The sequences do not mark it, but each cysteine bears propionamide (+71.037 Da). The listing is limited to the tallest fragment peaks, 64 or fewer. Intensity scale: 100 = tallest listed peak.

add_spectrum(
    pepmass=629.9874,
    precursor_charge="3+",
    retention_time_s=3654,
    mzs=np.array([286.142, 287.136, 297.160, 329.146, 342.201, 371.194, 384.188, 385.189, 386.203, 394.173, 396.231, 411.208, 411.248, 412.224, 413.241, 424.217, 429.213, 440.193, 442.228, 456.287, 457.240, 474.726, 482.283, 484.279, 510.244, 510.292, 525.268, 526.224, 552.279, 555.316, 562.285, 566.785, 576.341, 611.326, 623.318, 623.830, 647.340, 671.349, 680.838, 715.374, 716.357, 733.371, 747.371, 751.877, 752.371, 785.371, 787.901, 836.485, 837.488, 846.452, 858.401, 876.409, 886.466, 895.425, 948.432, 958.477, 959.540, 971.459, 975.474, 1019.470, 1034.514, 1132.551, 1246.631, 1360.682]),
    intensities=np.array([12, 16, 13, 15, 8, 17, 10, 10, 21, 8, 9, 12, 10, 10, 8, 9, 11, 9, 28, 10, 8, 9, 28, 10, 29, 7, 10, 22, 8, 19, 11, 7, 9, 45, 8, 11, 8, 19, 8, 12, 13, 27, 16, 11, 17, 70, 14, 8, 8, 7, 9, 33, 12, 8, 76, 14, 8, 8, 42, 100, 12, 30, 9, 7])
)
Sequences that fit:
  VSQAAADLLAYCEAHVR (prob. 99%)
PTMs: only the fixed ones
Molecular formula: C81H130N24O26S
Mass error: +5.0 ppm
Bonds covered: 12 of 16
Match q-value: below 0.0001
From protein: Guanine nucleotide-binding protein G(I)/G(S)/G(O) subunit gamma-4 (GNG4, P50150)
Residues: 34-50
Residues whose order the peaks leave open: V1-Q3, H15-R17
Peak labels: y3 (411.248), y4 (482.283), y5 (611.326), y6 (785.371), y7 (948.432), y7^2 (474.726), y8 (1019.470), y8^2 (510.244), y9 (1132.551), y9^2 (566.785), y10^2 (623.318), y11 (1360.682), y11^2 (680.838), y12^2 (716.357), y13^2 (751.877), y14^3 (525.268), b4 (386.203), b5 (457.240), y6-18^2 (384.188), b3-18 (297.160), int SQA (287.136), int AAAD (329.146), int DLL (342.201), int AADL (371.194), int ADLL (413.241)

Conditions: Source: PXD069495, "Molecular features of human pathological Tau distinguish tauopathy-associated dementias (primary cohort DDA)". Sample source (organism): Homo sapiens. Conditions of this sample: material: cerebral cortex; clinical group: chronic traumatic encephalopathy; extract: sarkosyl-insoluble fraction. Protein cleavage by trypsin. What were the spectra measured on? timsTOF Pro.